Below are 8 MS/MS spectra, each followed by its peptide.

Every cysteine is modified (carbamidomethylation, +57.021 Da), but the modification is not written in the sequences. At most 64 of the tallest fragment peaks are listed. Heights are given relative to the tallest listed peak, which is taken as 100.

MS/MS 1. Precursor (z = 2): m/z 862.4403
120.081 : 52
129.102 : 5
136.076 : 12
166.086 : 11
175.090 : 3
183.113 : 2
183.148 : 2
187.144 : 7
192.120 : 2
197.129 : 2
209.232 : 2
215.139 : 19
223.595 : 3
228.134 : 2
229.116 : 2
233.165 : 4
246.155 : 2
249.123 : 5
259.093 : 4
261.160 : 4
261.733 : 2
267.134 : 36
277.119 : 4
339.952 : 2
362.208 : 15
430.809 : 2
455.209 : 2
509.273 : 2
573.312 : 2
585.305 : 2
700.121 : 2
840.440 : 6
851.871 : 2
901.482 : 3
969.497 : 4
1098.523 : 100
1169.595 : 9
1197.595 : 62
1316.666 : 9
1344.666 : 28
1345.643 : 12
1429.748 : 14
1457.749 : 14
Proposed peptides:
  AMGVREPVEEVFLTF, high
Mass error: +0.6 ppm; Matched intensity: 85%; Source protein: glutamate racemase (NVIE_018800, A0A060HRI0)
Peak labels:
166.09: y1+
267.13: y2+
840.44: b8+
1098.52: b10+
1197.60: b11+
1344.67: b12+
1457.75: b13+
249.12: y2-H2O+
362.21: y3-H2O+
509.27: y4-H2O+
175.09: a2+
1169.60: a11+
1316.67: a12+
1429.75: a13+
187.14: int(LT-CO)
197.13: int(PV)
215.14: int(LT)
229.12: int(VE)
233.17: int(FL-CO)
259.09: int(EE)
261.16: int(FL)
120.08: Imm-F

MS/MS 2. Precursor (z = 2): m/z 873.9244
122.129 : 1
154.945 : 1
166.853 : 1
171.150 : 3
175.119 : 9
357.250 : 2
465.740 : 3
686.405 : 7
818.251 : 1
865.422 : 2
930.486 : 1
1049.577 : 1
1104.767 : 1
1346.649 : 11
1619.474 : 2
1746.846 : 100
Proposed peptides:
  VVSDMGIDEDVRNAAR, fairly high
Mass error: -1.4 ppm; Matched intensity: 91%; Source protein: Geranylgeranyl pyrophosphate synthase (gds, A0A060HP95)
Peak labels:
175.12: y1+
686.41: y6+
465.74: y8++
1346.65: y12+
171.15: a2+
1746.85: precursor+

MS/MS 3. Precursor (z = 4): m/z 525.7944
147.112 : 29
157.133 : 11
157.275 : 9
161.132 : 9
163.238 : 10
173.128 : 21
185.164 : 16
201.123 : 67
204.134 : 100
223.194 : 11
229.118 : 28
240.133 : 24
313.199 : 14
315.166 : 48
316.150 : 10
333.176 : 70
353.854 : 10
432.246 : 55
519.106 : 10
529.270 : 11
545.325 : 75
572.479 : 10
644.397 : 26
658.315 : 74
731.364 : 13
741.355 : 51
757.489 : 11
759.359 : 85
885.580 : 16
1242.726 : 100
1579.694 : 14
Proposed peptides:
  GVRESETVDLEKLVLVEGK, high
Mass error: +0.5 ppm; Matched intensity: 87%; Source protein: Exosome complex component Rrp42 (ecx2, A0A060HBQ2)
Peak labels:
147.11: y1+
204.13: y2+
333.18: y3+
432.25: y4+
545.33: y5+
644.40: y6+
757.49: y7+
885.58: y8+
1242.73: y11+
313.20: b3+
529.27: b5+
658.32: b6+
759.36: b7+
315.17: y3-H2O+
316.15: y3-NH3+
741.36: b7-H2O+
731.36: a7+
173.13: int(TV-CO)
201.12: int(TV)
229.12: int(DL)

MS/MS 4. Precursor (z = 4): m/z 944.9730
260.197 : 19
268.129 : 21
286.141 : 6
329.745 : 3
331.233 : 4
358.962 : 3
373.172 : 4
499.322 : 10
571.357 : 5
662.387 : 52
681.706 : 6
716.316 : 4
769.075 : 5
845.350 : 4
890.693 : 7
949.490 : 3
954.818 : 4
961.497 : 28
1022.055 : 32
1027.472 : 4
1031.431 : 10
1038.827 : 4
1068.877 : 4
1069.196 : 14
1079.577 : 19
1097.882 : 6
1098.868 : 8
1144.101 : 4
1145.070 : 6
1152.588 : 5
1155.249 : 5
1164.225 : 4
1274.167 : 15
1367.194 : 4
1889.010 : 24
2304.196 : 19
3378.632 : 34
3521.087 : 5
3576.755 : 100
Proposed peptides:
  ISPTSSSQQEGELEFNPEKVVMRLEPSDYPAALK, fairly high
Mass error: +0.4 ppm; Matched intensity: 70%; Source protein: Uncharacterized protein (NVIE_026520, A0A060HP90)
Peak labels:
260.20: y2+
331.23: y3+
499.32: y5+
662.39: y6+
961.50: y9+
1022.06: y18++
681.71: y18+++
2304.20: y20+
1152.59: y20++
1068.88: y28+++
1097.88: y29+++
3378.63: y30+
3576.76: y32+
1144.10: y20-NH3++
1027.47: b10-H2O+
268.13: int(SPT-H2O)
286.14: int(SPT)
373.17: int(SPTS)

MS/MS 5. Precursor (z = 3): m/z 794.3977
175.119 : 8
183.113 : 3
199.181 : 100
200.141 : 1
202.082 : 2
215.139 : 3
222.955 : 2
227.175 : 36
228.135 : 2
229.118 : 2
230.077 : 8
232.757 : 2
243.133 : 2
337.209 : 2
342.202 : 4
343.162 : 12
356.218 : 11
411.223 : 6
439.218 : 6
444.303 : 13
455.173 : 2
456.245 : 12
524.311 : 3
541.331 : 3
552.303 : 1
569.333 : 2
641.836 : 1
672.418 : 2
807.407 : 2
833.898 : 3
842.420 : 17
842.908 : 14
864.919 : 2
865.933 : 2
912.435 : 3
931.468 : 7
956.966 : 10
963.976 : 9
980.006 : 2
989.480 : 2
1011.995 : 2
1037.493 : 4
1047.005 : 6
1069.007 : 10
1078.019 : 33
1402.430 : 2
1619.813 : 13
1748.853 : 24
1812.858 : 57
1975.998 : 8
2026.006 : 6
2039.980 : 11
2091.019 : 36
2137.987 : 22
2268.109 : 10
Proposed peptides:
  LLDNLESNAEYKGM[Oxidation]DLDRLR, high
Mass error: +0.8 ppm; Matched intensity: 82%; Source protein: Large ribosomal subunit protein uL22 (rpl22p, A0A060HD96)
Peak labels:
175.12: y1+
444.30: y3+
672.42: y5+
641.84: y10++
842.42: y14++
1812.86: y15+
2039.98: y17+
1078.02: y18++
2268.11: y19+
227.18: b2+
342.20: b3+
456.25: b4+
569.33: b5+
541.33: y4-H2O+
1619.81: y14-CH4SO+
833.90: y14-NH3++
1748.85: y15-CH4SO+
1976.00: y17-CH4SO+
1012.00: y17-NH3++
2091.02: y18-CH4SO+
2137.99: y18-NH3+
1069.01: y18-H2O++
439.22: b4-NH3+
552.30: b5-NH3+
199.18: a2+
200.14: int(NL-CO)
202.08: int(SN)
215.14: int(LE-CO)
228.14: int(NL)
229.12: int(LD)
230.08: int(DN)
243.13: int(LE)
343.16: int(LDN)

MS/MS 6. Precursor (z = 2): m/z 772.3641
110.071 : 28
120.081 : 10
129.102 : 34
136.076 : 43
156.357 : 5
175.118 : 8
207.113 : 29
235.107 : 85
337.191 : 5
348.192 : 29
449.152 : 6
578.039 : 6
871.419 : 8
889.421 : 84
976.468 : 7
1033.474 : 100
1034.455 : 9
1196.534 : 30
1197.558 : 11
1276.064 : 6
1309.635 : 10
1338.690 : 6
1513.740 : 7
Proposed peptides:
  YALYGSPEAGTVCR, fairly high
Mass error: -0.0 ppm; Matched intensity: 77%; Source protein: DUF432 domain-containing protein (NVIE_000120, A0A060HBN5)
Peak labels:
175.12: y1+
889.42: y8+
976.47: y9+
1033.47: y10+
1196.53: y11+
1309.64: y12+
235.11: b2+
348.19: b3+
871.42: y8-H2O+
207.11: a2+
136.08: Imm-Y

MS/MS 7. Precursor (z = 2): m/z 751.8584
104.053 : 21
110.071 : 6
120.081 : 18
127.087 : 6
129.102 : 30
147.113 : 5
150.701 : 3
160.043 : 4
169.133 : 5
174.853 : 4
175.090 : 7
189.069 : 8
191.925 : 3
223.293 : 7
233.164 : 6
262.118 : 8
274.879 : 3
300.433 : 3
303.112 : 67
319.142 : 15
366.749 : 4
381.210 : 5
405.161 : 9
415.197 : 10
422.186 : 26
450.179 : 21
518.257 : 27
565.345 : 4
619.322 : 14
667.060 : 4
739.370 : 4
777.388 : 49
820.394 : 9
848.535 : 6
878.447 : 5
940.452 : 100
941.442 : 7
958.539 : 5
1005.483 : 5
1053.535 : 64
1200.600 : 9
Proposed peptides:
  MGNFLYSATHFSK, high
Mass error: -0.1 ppm; Matched intensity: 76%; Source protein: Putative phosphohydrolase, DHH superfamily (NVIE_014600, A0A060HQ77)
Peak labels:
147.11: y1+
381.21: y3+
619.32: y5+
777.39: y7+
940.45: y8+
1053.54: y9+
1200.60: y10+
189.07: b2+
303.11: b3+
450.18: b4+
129.10: y1-H2O+
422.19: a4+
262.12: int(NF)
319.14: int(GNF)
104.05: Imm-M
110.07: Imm-H
120.08: Imm-F

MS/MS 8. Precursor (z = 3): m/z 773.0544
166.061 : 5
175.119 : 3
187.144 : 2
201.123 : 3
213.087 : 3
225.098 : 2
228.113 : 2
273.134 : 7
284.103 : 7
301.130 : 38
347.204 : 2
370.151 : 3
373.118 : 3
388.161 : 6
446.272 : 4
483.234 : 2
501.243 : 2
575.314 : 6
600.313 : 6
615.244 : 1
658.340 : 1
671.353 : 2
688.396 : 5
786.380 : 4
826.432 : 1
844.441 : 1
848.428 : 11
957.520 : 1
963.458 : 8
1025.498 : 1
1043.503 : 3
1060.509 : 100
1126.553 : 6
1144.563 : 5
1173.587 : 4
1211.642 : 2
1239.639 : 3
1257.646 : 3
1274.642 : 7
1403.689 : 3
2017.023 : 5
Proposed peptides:
  YHSLVADKETIPDCLEVTAR, high
Mass error: -0.3 ppm; Matched intensity: 92%; Source protein: anthranilate synthase (trpG, A0A060HGM2)
Peak labels:
175.12: y1+
347.20: y3+
446.27: y4+
575.31: y5+
688.40: y6+
848.43: y7+
963.46: y8+
1060.51: y9+
1173.59: y10+
1274.64: y11+
1403.69: y12+
2017.02: y18+
301.13: b2+
388.16: b3+
501.24: b4+
600.31: b5+
671.35: b6+
786.38: b7+
1043.50: b9+
1144.56: b10+
1257.65: b11+
370.15: b3-H2O+
483.23: b4-H2O+
1025.50: b9-H2O+
1126.55: b10-H2O+
1239.64: b11-H2O+
273.13: a2+
201.12: int(SL)
213.09: int(PD)
225.10: int(HS)
373.12: int(PDC)
615.24: int(PDCLE)

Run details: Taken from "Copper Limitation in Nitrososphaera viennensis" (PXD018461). Sample: Nitrososphaera viennensis EN76. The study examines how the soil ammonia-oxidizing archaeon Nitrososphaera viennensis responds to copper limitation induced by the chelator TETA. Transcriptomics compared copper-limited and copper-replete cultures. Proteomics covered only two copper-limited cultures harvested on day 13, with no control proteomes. Digestion: trypsin. Run on Q Exactive Plus. Peaks come from MaxQuant's processed lists, in which most multiply charged fragments are given as 1+.